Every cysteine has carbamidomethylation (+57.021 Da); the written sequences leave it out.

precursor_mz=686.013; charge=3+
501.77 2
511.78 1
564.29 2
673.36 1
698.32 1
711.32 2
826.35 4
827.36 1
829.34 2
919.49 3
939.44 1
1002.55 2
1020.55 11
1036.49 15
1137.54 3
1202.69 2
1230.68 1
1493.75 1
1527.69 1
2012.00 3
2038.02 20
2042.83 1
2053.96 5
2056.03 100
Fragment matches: y4 564.29, y5 711.32, y6 826.35, y7 939.44, y8 1036.49, y9 1137.54, y12^2 698.32, b8 919.49, b9 1020.55, b11 1230.68, b12^2 673.36, b9-H2O 1002.55, b9-H2O^2 501.77, a11 1202.69, p 2056.03
Peptide: LPVHK[hydroxyisobutyryl]SGNTPLDM[Oxidation]NQFR
Est. probability: 35%

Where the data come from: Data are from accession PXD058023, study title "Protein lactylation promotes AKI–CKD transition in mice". In terms of species, the sample is from Mus musculus. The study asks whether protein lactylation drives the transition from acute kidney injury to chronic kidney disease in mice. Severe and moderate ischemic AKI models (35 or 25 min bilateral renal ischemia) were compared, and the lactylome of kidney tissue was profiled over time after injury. Recorded for this sample: material: kidney. The protease used was trypsin. The instrument used was timsTOF Pro. Fragment peaks have been charge-reduced to 1+ wherever their charge could be determined.